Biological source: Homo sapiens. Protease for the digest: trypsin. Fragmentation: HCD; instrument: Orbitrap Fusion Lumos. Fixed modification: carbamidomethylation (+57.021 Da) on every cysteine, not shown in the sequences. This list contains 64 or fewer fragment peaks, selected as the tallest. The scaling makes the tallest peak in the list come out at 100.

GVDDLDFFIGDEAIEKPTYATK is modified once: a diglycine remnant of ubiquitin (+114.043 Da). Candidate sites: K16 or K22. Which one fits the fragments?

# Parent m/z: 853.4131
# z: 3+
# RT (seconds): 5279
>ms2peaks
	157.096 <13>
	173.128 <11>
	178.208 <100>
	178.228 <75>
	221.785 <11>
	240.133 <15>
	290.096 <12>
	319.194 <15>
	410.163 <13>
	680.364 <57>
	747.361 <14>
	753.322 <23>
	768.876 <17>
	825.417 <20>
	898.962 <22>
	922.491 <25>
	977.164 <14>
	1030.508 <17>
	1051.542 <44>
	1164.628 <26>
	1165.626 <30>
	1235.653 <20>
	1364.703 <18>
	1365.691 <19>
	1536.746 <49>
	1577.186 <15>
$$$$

Modification at K16 explains y3 at 319.194 and y6 at 680.364; modification at K22 does not. Site: K16. Peptide: GVDDLDFFIGDEAIEK(gg)PTYATK.

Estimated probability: 0.99
Labelled peaks:
319.194	y3
680.364	y6
922.491	y7
1051.542	y8
1164.628	y9
1235.653	y10
1364.703	y11
1536.746	y13
768.876	y13^2
825.417	y14^2
898.962	y15^2
157.096	b2
1165.626	y9+i